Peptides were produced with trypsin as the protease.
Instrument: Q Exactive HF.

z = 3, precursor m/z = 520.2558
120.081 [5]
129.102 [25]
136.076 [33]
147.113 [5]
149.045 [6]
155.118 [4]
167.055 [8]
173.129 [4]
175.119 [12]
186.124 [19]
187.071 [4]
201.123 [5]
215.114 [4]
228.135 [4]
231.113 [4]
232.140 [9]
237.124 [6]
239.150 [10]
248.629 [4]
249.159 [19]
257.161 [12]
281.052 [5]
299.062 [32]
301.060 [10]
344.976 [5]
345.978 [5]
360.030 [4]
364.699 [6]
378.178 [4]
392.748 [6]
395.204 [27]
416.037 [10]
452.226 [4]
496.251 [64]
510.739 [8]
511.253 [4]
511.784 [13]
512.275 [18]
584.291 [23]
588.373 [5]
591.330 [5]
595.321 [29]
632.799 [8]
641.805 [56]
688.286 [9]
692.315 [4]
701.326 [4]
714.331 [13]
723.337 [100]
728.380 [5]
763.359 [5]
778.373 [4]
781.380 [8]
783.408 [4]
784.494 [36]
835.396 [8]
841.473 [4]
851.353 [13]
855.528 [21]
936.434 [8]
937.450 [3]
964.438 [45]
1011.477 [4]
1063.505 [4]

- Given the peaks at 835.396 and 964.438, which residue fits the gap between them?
  Here the gap is 129.042, a match for glutamate (E) with its residue mass of 129.043.

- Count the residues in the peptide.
  13 residues.

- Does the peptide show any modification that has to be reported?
  Modifications to report: none.

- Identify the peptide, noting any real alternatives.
  IYDRETGEISYGR, probability 99%

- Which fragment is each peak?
  175.119 [y1], 232.140 [y2], 395.204 [y3], 595.321 [y5], 781.380 [y7], 1011.477 [y9], 584.291 [y10^2], 641.805 [y11^2], 723.337 [y12^2], 778.373 [b6], 835.396 [b7], 964.438 [b8], 215.114 [y2-17], 378.178 [y3-17], 632.799 [y11-18^2], 714.331 [y12-18^2], 249.159 [a2], 173.129 [internal IS-28], 187.071 [internal GE], 201.123 [internal IS], 136.076 [immonium Y]

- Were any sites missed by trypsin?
  The chain stayed uncut after R4, which makes 1.

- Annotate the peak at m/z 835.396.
  Identity of m/z 835.396: b7 - the first 7 residues (IYDRETG), charge 1+.

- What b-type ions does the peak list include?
  b6, b7 and b8.